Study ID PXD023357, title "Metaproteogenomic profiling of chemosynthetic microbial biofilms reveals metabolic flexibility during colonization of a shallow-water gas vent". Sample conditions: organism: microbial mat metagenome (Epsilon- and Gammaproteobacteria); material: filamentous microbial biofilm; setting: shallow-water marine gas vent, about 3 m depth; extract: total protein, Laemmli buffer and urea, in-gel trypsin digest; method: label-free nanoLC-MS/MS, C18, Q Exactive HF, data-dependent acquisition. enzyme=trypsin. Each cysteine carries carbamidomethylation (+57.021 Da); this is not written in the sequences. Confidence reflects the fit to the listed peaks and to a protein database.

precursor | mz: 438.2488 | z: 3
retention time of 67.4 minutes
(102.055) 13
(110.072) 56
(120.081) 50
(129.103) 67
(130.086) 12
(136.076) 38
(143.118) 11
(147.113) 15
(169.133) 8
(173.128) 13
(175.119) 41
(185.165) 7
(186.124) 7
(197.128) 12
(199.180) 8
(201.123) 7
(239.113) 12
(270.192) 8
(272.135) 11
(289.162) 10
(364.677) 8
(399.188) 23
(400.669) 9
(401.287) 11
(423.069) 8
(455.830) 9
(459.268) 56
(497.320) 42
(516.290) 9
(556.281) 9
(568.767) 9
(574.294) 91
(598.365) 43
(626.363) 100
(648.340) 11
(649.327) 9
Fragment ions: b5 626.36, y5 574.29, y4 459.27, a5 598.37, b4 497.32, y1 175.12, imm. E 102.06, y2-NH3 272.14, y2 289.16, y5-H2O 556.28, b2 270.19
Possible identities:
#1 RIINEIDGINR | 99%
PTMs: none | Elemental formula: C55H97N19O18 | Calculated mass: 1311.7259 Da | Precursor mass error: -1.0 ppm | Explained intensity: 50% | Order not fixed by the main ion series: R1-I2, I3-N4, G8-I9